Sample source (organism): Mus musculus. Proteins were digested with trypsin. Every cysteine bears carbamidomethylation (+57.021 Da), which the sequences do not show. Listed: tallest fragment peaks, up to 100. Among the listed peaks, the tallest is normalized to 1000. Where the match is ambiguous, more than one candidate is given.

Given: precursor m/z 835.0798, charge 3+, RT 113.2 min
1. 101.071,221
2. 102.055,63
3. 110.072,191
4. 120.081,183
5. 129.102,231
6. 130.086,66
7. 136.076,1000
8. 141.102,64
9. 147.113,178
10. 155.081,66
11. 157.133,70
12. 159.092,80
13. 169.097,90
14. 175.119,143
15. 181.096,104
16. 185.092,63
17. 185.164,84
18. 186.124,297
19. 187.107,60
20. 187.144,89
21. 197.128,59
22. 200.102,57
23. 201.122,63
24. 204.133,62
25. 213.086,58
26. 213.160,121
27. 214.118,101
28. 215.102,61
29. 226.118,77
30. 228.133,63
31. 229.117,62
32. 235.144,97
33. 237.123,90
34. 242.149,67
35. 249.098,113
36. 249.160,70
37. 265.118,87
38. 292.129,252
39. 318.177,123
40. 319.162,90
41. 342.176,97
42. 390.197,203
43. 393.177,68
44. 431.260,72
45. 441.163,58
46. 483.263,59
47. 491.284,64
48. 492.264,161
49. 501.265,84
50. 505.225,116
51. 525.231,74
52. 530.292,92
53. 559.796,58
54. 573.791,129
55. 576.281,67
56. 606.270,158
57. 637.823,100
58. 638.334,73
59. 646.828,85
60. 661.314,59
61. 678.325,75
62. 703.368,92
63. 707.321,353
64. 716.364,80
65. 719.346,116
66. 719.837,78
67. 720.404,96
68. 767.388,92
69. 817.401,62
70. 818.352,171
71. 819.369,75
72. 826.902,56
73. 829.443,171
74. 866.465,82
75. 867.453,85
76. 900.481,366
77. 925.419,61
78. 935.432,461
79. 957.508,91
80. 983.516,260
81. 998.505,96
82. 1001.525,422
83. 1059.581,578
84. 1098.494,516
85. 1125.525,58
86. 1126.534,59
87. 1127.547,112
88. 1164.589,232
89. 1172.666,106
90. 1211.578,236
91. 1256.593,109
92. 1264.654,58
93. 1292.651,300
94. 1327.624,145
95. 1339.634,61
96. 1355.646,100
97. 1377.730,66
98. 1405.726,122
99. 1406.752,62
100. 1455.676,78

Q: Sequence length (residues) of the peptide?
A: Peptide length = 22 residues.

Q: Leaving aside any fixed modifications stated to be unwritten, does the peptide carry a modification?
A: Yes. Modification entry: formylation on S20.

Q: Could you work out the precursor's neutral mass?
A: 2502.218 Da, obtained as 3 × (m/z − 1.00728).

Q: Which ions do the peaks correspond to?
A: 101.071 = imm. Q, 102.055 = imm. E, 129.102 = y1-H2O, 130.086 = y1-NH3, 136.076 = imm. Y, 147.113 = y1, 186.124 = y2-H2O, 187.107 = y2-NH3, 187.144 = a2, 197.128 = b2-H2O, 201.122 = int LD-CO, 204.133 = y2, 229.117 = int LD, 237.123 = int TY-CO, 242.149 = int QL, 265.118 = int TY, 292.129 = int YQ, 319.162 = y3, 390.197 = y4, 393.177 = int TYQ, 492.264 = b9-H2O^2+, 501.265 = b9^2+, 505.225 = y5, 573.791 = b10-H2O^2+, 606.270 = y6, 637.823 = b11-H2O^2+, 646.828 = b11^2+, 661.314 = y12-H2O^2+, 703.368 = b12^2+, 707.321 = y7, 716.364 = b6, 818.352 = y8-H2O, 829.443 = b7, 900.481 = b8, 935.432 = y9, 983.516 = b9-H2O, 1001.525 = b9, 1098.494 = y10, 1164.589 = b10, 1211.578 = y11, 1264.654 = a11, 1292.651 = b11, 1339.634 = y12, 1377.730 = a12, 1405.726 = b12

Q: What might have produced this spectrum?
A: TLDRETIATYQLYVETTDAS(fo)GK, 90%

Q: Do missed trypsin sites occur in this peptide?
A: Yes, 1: after R4.

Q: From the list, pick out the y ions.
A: y1, y2, y3, y4, y5, y6, y7, y9, y10, y11 and y12.